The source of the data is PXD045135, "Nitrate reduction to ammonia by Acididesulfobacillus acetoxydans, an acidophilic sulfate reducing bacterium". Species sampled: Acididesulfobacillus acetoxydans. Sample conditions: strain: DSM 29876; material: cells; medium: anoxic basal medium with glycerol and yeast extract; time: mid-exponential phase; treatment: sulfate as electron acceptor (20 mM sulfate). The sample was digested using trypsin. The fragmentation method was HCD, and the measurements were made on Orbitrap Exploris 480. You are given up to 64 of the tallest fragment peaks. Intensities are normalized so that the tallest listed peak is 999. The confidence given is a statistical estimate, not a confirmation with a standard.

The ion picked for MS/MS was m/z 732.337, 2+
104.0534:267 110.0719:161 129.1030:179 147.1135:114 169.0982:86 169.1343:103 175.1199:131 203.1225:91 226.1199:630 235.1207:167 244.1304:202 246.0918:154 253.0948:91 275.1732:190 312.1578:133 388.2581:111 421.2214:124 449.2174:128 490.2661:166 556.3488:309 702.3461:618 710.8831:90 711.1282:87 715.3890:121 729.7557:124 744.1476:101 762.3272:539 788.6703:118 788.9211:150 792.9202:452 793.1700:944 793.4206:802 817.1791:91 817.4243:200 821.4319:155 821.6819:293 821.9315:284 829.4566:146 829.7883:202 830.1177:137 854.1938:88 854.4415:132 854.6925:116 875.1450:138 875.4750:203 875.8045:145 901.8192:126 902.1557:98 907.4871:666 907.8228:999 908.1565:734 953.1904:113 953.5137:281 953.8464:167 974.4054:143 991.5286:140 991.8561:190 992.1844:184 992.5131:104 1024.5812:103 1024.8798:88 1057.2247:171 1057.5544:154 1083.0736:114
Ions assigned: -
Proposed sequence: unknown
Neutral mass: 1462.659 Da